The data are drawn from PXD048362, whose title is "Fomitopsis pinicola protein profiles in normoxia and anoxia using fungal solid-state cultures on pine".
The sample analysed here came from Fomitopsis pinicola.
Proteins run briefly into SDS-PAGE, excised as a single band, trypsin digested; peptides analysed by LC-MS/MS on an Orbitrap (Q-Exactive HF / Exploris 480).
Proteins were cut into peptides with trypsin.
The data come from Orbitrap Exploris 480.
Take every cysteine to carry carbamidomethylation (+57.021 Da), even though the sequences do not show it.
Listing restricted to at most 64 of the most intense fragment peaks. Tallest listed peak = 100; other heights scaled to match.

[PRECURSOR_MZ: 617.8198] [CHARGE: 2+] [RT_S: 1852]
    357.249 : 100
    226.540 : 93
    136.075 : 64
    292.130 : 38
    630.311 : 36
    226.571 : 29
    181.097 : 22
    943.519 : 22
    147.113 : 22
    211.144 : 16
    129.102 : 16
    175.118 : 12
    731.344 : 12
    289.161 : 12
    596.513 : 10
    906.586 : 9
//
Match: YQVLTPEQEK, fairly confident
Mods: none | Error: +0.8 ppm | Intensity explained: 38% | Protein match: Eukaryotic translation initiation factor 3 subunit C (NIP1, S8FND6) | Position in protein: 568-577 | Neutral mass: 1233.625 Da
Ion assignments: y1-H2O at 129.102; imm Y at 136.075; y1 at 147.113; b2 at 292.130; y5 at 630.311; y8 at 943.519